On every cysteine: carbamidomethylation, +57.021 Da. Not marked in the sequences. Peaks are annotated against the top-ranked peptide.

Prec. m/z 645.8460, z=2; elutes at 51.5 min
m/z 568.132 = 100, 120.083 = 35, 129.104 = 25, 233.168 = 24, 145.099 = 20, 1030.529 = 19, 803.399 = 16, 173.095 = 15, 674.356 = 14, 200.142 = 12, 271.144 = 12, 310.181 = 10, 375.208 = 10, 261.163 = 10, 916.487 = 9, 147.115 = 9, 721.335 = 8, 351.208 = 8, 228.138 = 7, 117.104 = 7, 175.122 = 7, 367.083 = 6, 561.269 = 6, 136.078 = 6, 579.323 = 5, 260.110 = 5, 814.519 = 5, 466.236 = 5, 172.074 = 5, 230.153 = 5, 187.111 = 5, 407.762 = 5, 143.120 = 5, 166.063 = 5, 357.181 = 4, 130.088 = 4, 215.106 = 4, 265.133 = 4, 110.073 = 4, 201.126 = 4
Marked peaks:
m/z 120.083: immonium F
m/z 175.122: y1
m/z 233.168: a2
m/z 261.163: b2
m/z 357.181: int. NLE
m/z 375.208: b3
m/z 561.269: y4
m/z 674.356: y5
m/z 803.399: y6
m/z 916.487: y7
m/z 1030.529: y8
Hits:
1. FLNLELEQER: 99%
PTMs: none
Theoretical neutral mass: 1289.6616 Da
Intensity explained: 33%
Bonds covered: 6 of 9
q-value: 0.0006
Organism: Brochothrix thermosphacta
Precursor neutral mass: 1289.677 Da
Order not shown by the fragments: F1-L2, E7-E9

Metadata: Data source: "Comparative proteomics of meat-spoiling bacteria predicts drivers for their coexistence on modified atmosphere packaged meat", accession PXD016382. Experimental condition: material: bacterial cells; medium: meat simulation medium; time: exponential growth phase. Digested with trypsin. Instrument and fragmentation method: Q Exactive HF-X, HCD.